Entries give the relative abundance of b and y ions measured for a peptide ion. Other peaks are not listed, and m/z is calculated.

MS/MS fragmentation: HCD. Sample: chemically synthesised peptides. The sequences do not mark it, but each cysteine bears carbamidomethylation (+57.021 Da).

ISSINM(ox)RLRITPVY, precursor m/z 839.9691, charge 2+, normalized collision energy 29
#1 m/z 182.0812, intensità 1340 y1
#2 m/z 201.1234, intensità 2439 b2
#3 m/z 281.1496, intensità 1273 y2
#4 m/z 288.1554, intensità 1033 b3
#5 m/z 378.2024, intensità 10000 y3
#6 m/z 401.2395, intensità 320 b4
#7 m/z 479.2500, intensità 2837 y4
#8 m/z 509.3138, intensità 1040 y8^2
#9 m/z 544.3057, intensità 2213 b9^2
#10 m/z 592.3341, intensità 853 y5
#11 m/z 600.8477, intensità 662 b10^2
#12 m/z 651.3715, intensità 2769 b11^2
#13 m/z 699.8979, intensità 836 b12^2
#14 m/z 739.9110, intensità 687 y12^2
#15 m/z 748.4352, intensità 1406 y6
#16 m/z 749.4321, intensità 4263 b13^2
#17 m/z 783.4271, intensità 1584 y13^2
#18 m/z 861.5193, intensità 2415 y7
#19 m/z 931.5030, intensità 506 b8

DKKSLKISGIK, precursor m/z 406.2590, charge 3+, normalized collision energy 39
#1 m/z 147.1128, intensità 10000 y1
#2 m/z 244.1292, intensità 1171 b2
#3 m/z 260.1969, intensità 1626 y2
#4 m/z 317.2183, intensità 2070 y3
#5 m/z 323.2183, intensità 258 y6^2
#6 m/z 350.7213, intensità 587 b6^2
#7 m/z 372.2242, intensità 928 b3
#8 m/z 404.2504, intensità 7500 y4
#9 m/z 423.2764, intensità 311 y8^2
#10 m/z 459.2562, intensità 1294 b4
#11 m/z 479.2900, intensità 289 b9^2
#12 m/z 487.3239, intensità 573 y9^2
#13 m/z 517.3344, intensità 3591 y5
#14 m/z 572.3402, intensità 720 b5
#15 m/z 645.4294, intensità 1115 y6
#16 m/z 700.4352, intensità 415 b6
#17 m/z 758.5134, intensità 343 y7
#18 m/z 845.5455, intensità 899 y8
#19 m/z 957.5728, intensità 209 b9

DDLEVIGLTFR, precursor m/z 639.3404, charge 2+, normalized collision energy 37
#1 m/z 175.1190, intensità 1757 y1
#2 m/z 231.0612, intensità 2971 b2
#3 m/z 322.1874, intensità 780 y2
#4 m/z 344.1452, intensità 4021 b3
#5 m/z 423.2350, intensità 1439 y3
#6 m/z 473.1878, intensità 3003 b4
#7 m/z 536.3191, intensità 1049 y4
#8 m/z 572.2562, intensità 430 b5
#9 m/z 593.3406, intensità 9038 y5
#10 m/z 706.4246, intensità 10000 y6
#11 m/z 805.4930, intensità 7217 y7
#12 m/z 934.5356, intensità 4509 y8
#13 m/z 1047.6198, intensità 486 y9

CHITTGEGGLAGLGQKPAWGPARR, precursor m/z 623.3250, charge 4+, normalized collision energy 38
#1 m/z 175.1190, intensità 2820 y1
#2 m/z 298.0968, intensità 4663 b2
#3 m/z 307.1418, intensità 378 b5^2
#4 m/z 400.1738, intensità 403 b7^2
#5 m/z 411.1809, intensità 3203 b3
#6 m/z 428.6845, intensità 927 b8^2
#7 m/z 446.2581, intensità 474 y12^3
#8 m/z 455.7539, intensità 2593 y8^2
#9 m/z 457.1953, intensità 576 b9^2
#10 m/z 465.2652, intensità 1238 y13^3
#11 m/z 488.9443, intensità 1298 y14^3
#12 m/z 512.2286, intensità 916 b4
#13 m/z 513.7373, intensità 413 b10^2
#14 m/z 519.8014, intensità 1570 y9^2
#15 m/z 556.3314, intensità 400 y5
#16 m/z 583.8307, intensità 473 y10^2
#17 m/z 612.3414, intensità 6729 y11^2
#18 m/z 668.8835, intensità 1720 y12^2
#19 m/z 670.2977, intensità 1687 b6
#20 m/z 697.3942, intensità 10000 y13^2
#21 m/z 732.9128, intensità 7988 y14^2
#22 m/z 789.4548, intensità 652 y15^2
#23 m/z 799.3403, intensità 665 b7
#24 m/z 817.9655, intensità 836 y16^2
#25 m/z 846.4763, intensità 1550 y17^2
#26 m/z 910.5006, intensità 1116 y8
#27 m/z 913.3832, intensità 4321 b9
#28 m/z 939.5083, intensità 963 y19^2
#29 m/z 1026.4673, intensità 889 b10

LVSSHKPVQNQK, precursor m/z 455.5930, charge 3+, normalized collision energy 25
#1 m/z 147.1128, intensità 68 y1
#2 m/z 213.1598, intensità 1375 b2
#3 m/z 275.1714, intensità 64 y2
#4 m/z 357.2007, intensità 420 y6^2
#5 m/z 389.2143, intensità 132 y3
#6 m/z 421.2481, intensità 141 y7^2
#7 m/z 489.7776, intensità 767 y8^2
#8 m/z 517.2729, intensità 145 y4
#9 m/z 524.2827, intensità 121 b5
#10 m/z 533.2936, intensità 588 y9^2
#11 m/z 576.8096, intensità 10000 y10^2
#12 m/z 626.3439, intensità 2925 y11^2
#13 m/z 652.3777, intensità 174 b6
#14 m/z 713.3940, intensità 2078 y6
#15 m/z 841.4890, intensità 271 y7

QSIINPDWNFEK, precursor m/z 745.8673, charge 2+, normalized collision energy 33
#1 m/z 147.1128, intensità 3289 y1
#2 m/z 216.0979, intensità 3301 b2
#3 m/z 276.1554, intensità 1682 y2
#4 m/z 329.1819, intensità 4229 b3
#5 m/z 423.2238, intensità 1919 y3
#6 m/z 442.2660, intensità 699 b4
#7 m/z 468.2165, intensità 699 y7^2
#8 m/z 537.2667, intensità 2522 y4
#9 m/z 723.3461, intensità 3149 y5
#10 m/z 838.3730, intensità 435 y6
#11 m/z 935.4258, intensità 10000 y7
#12 m/z 1049.4686, intensità 5068 y8
#13 m/z 1162.5527, intensità 2329 y9
#14 m/z 1275.6368, intensità 1080 y10
#15 m/z 1362.6688, intensità 739 y11

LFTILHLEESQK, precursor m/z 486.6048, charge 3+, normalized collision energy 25
#1 m/z 147.1128, intensità 245 y1
#2 m/z 261.1598, intensità 1694 b2
#3 m/z 275.1714, intensità 56 y2
#4 m/z 362.2034, intensità 501 y3
#5 m/z 362.2074, intensità 501 b3
#6 m/z 367.1900, intensità 66 y6^2
#7 m/z 419.7629, intensità 4 b7^2
#8 m/z 435.7194, intensità 979 y7^2
#9 m/z 475.2915, intensità 61 b4
#10 m/z 484.2842, intensità 3 b8^2
#11 m/z 491.2460, intensità 224 y4
#12 m/z 492.2614, intensità 1947 y8^2
#13 m/z 548.8035, intensità 815 y9^2
#14 m/z 548.8055, intensità 815 b9^2
#15 m/z 588.3755, intensità 5 b5
#16 m/z 592.3215, intensità 14 b10^2
#17 m/z 599.3273, intensità 10000 y10^2
#18 m/z 620.2886, intensità 344 y5
#19 m/z 656.3508, intensità 15 b11^2
#20 m/z 672.8615, intensità 3445 y11^2
#21 m/z 725.4344, intensità 46 b6
#22 m/z 733.3727, intensità 475 y6
#23 m/z 870.4316, intensità 510 y7
#24 m/z 983.5156, intensità 400 y8
#25 m/z 1096.5997, intensità 41 y9
#26 m/z 1096.6038, intensità 41 b9
#27 m/z 1197.6473, intensità 3 y10

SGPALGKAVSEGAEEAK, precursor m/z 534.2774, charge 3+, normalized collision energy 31
#1 m/z 145.0608, intensità 1453 b2
#2 m/z 147.1128, intensità 1223 y1
#3 m/z 218.1499, intensità 3496 y2
#4 m/z 242.1135, intensità 2603 b3
#5 m/z 274.1397, intensità 68 y5^2
#6 m/z 302.6505, intensità 135 y6^2
#7 m/z 313.1506, intensità 2368 b4
#8 m/z 341.6978, intensità 217 b8^2
#9 m/z 347.1925, intensità 1190 y3
#10 m/z 410.6878, intensità 387 y8^2
#11 m/z 426.2347, intensità 1889 b5
#12 m/z 460.2220, intensità 90 y9^2
#13 m/z 476.2351, intensità 1143 y4
#14 m/z 483.2562, intensità 113 b6
#15 m/z 499.2693, intensità 227 b11^2
#16 m/z 547.2722, intensità 1289 y5
#17 m/z 559.7880, intensità 1183 y11^2
#18 m/z 588.2988, intensità 7435 y12^2
#19 m/z 604.2937, intensità 7340 y6
#20 m/z 611.3511, intensità 446 b7
#21 m/z 644.8408, intensità 7931 y13^2
#22 m/z 680.3594, intensità 8710 y14^2
#23 m/z 682.3882, intensità 3237 b8
#24 m/z 728.8857, intensità 3344 y15^2
#25 m/z 733.3363, intensità 2968 y7
#26 m/z 757.3965, intensità 643 y16^2
#27 m/z 781.4567, intensità 1294 b9
#28 m/z 820.3683, intensità 10000 y8
#29 m/z 868.4887, intensità 344 b10
#30 m/z 919.4367, intensità 2893 y9
#31 m/z 990.4738, intensità 3939 y10
#32 m/z 1118.5688, intensità 130 y11
#33 m/z 1175.5902, intensità 593 y12

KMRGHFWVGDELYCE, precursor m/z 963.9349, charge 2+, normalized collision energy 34
#1 m/z 148.0604, intensità 2091 y1
#2 m/z 308.0911, intensità 10000 y2
#3 m/z 416.2438, intensità 1323 b3
#4 m/z 471.1544, intensità 1827 y3
#5 m/z 472.2396, intensità 1899 b7^2
#6 m/z 521.7738, intensità 2240 b8^2
#7 m/z 607.7980, intensità 4817 b10^2
#8 m/z 610.3242, intensità 2693 b5
#9 m/z 672.3193, intensità 8872 b11^2
#10 m/z 728.8613, intensità 3577 b12^2
#11 m/z 757.3926, intensità 3228 b6
#12 m/z 810.3930, intensità 1320 b13^2
#13 m/z 943.4719, intensità 3550 b7
#14 m/z 1042.5404, intensità 2698 b8
#15 m/z 1099.5618, intensità 886 b9
#16 m/z 1214.5887, intensità 3982 b10
#17 m/z 1343.6313, intensità 1908 b11

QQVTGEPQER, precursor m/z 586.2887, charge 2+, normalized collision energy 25
#1 m/z 175.1190, intensità 507 y1
#2 m/z 257.1244, intensità 2421 b2
#3 m/z 304.1616, intensità 302 y2
#4 m/z 356.1928, intensità 1105 b3
#5 m/z 408.6960, intensità 1110 y7^2
#6 m/z 432.2201, intensità 142 y3
#7 m/z 457.2405, intensità 275 b4
#8 m/z 458.2302, intensità 1467 y8^2
#9 m/z 522.2595, intensità 171 y9^2
#10 m/z 529.2729, intensità 10000 y4
#11 m/z 643.3046, intensità 385 b6
#12 m/z 658.3155, intensità 1187 y5
#13 m/z 715.3369, intensità 6670 y6
#14 m/z 816.3846, intensità 8071 y7
#15 m/z 915.4531, intensità 4548 y8
#16 m/z 997.4585, intensità 70 b9
#17 m/z 1043.5116, intensità 64 y9

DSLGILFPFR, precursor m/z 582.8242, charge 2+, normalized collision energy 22
#1 m/z 175.1190, intensità 136 y1
#2 m/z 203.0663, intensità 675 b2
#3 m/z 316.1503, intensità 767 b3
#4 m/z 322.1874, intensità 108 y2
#5 m/z 373.1718, intensità 4294 b4
#6 m/z 396.7420, intensità 175 y6^2
#7 m/z 419.2401, intensità 3271 y3
#8 m/z 425.2527, intensità 64 y7^2
#9 m/z 481.7947, intensità 1345 y8^2
#10 m/z 486.2558, intensità 4080 b5
#11 m/z 525.3107, intensità 59 y9^2
#12 m/z 566.3085, intensità 6792 y4
#13 m/z 599.3399, intensità 2257 b6
#14 m/z 679.3926, intensità 10000 y5
#15 m/z 746.4083, intensità 751 b7
#16 m/z 792.4767, intensità 1666 y6
#17 m/z 843.4611, intensità 44 b8
#18 m/z 849.4981, intensità 5347 y7
#19 m/z 962.5822, intensità 393 y8
#20 m/z 990.5295, intensità 45 b9

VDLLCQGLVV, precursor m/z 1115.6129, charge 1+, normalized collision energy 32
#1 m/z 215.1026, intensità 555 b2
#2 m/z 328.1867, intensità 10000 b3
#3 m/z 441.2708, intensità 3889 b4
#4 m/z 601.3014, intensità 2317 b5
#5 m/z 675.3494, intensità 951 y6
#6 m/z 729.3600, intensità 1495 b6
#7 m/z 786.3815, intensità 8472 b7
#8 m/z 899.4655, intensità 3313 b8
#9 m/z 998.5339, intensità 662 b9

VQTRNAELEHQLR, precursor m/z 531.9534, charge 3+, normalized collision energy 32
#1 m/z 175.1190, intensità 1625 y1
#2 m/z 228.1343, intensità 1633 b2
#3 m/z 277.1639, intensità 5439 y4^2
#4 m/z 288.2030, intensità 1329 y2
#5 m/z 335.6852, intensità 783 b6^2
#6 m/z 341.6852, intensità 966 y5^2
#7 m/z 398.2272, intensità 2009 y6^2
#8 m/z 400.2065, intensità 1492 b7^2
#9 m/z 416.2616, intensità 4656 y3
#10 m/z 456.7485, intensità 205 b8^2
#11 m/z 485.2831, intensità 252 b4
#12 m/z 498.2671, intensità 295 y8^2
#13 m/z 521.2698, intensità 212 b9^2
#14 m/z 553.3205, intensità 9302 y4
#15 m/z 589.7993, intensità 1257 b10^2
#16 m/z 599.3260, intensità 667 b5
#17 m/z 653.8286, intensità 1112 b11^2
#18 m/z 670.3631, intensità 1324 b6
#19 m/z 682.3631, intensità 5967 y5
#20 m/z 683.8629, intensità 10000 y11^2
#21 m/z 747.8922, intensità 8135 y12^2
#22 m/z 795.4471, intensità 3340 y6
#23 m/z 799.4057, intensità 7837 b7
#24 m/z 912.4897, intensità 2283 b8
#25 m/z 924.4897, intensità 591 y7
#26 m/z 1041.5323, intensità 3618 b9

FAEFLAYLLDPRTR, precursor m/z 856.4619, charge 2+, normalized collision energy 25
#1 m/z 175.1190, intensità 86 y1
#2 m/z 348.1554, intensità 95 b3
#3 m/z 495.2238, intensità 76 b4
#4 m/z 529.3205, intensità 10000 y4
#5 m/z 608.3079, intensità 382 b5
#6 m/z 644.3475, intensità 279 y5
#7 m/z 679.3450, intensità 672 b6
#8 m/z 682.8879, intensità 378 y11^2
#9 m/z 747.4092, intensità 77 y12^2
#10 m/z 757.4315, intensità 214 y6
#11 m/z 842.4083, intensità 996 b7
#12 m/z 870.5156, intensità 89 y7
#13 m/z 955.4924, intensità 1139 b8
#14 m/z 1033.5789, intensità 244 y8
#15 m/z 1068.5764, intensità 748 b9
#16 m/z 1104.6160, intensità 191 y9
#17 m/z 1183.6034, intensità 2739 b10